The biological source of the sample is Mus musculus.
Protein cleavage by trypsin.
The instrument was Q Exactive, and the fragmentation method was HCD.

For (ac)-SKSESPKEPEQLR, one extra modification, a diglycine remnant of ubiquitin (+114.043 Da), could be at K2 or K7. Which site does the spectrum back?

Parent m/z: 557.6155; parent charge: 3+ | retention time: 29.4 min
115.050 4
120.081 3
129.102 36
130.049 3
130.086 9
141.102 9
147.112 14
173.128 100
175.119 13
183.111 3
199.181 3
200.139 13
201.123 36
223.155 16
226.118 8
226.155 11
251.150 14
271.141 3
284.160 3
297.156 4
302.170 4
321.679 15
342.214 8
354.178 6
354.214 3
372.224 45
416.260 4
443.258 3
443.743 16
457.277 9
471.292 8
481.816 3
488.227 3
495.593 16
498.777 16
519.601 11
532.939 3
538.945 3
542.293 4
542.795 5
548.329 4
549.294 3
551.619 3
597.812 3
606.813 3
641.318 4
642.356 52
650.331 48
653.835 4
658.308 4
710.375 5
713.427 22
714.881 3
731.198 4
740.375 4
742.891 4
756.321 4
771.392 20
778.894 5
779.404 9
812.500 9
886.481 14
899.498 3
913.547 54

Answer: K2 ((ac)-SK(gg)SESPKEPEQLR). The ion evidence from y8 2+ at 498.777, y9 2+ at 542.293 and y11 2+ at 650.331 matches a modified K2 and not a modification on K7.

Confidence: secure
What each peak is:
  130.049 b1
  175.119 y1
  321.679 y5 2+
  354.178 b2-H2O
  416.260 y3
  498.777 y8 2+
  542.293 y9 2+
  542.795 y9 2+ isotope
  551.619 precursor-H2O 3+
  597.812 y10-H2O 2+
  606.813 y10 2+
  641.318 y11-H2O 2+
  642.356 y5
  650.331 y11 2+
  771.392 y6
  899.498 y7